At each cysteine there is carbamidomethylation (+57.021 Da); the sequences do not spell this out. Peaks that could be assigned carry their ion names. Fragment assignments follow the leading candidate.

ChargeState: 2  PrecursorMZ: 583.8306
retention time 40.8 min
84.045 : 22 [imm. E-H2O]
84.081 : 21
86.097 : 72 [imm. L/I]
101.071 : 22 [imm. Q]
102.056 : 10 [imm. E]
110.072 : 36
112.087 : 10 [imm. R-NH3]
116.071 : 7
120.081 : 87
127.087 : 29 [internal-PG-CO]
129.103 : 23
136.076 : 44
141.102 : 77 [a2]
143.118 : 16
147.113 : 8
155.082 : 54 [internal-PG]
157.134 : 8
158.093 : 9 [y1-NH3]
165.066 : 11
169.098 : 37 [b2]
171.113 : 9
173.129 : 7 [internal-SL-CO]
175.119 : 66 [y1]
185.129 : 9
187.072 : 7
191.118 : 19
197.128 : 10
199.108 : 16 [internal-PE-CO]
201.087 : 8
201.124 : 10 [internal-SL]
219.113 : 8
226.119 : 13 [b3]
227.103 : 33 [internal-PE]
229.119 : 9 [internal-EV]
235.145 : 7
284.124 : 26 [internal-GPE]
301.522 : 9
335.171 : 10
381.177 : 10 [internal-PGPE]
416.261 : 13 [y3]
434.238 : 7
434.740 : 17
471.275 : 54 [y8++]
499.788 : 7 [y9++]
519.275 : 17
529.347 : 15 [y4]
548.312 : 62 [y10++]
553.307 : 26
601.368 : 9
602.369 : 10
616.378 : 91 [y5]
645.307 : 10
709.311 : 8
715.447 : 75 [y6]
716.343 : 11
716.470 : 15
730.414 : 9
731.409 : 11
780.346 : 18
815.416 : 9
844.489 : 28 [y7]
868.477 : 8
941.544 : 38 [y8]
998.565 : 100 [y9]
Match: APGPEVSLLQR
Match probability: 0.99
Mods: none | Elemental formula: C51H87N15O16 | Precursor mass error: +1.0 ppm | Matched intensity: 65% | Cleavages seen: 9 of 10 | Taxon: Streptomyces peucetius | Measured neutral mass: 1165.647 Da | Stretches of unproven order: L9-Q10

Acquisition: Sample: Streptomyces peucetius subsp. caesius. Proteins were proteolysed with trypsin. The instrument was Q Exactive HF, and the fragmentation method was HCD.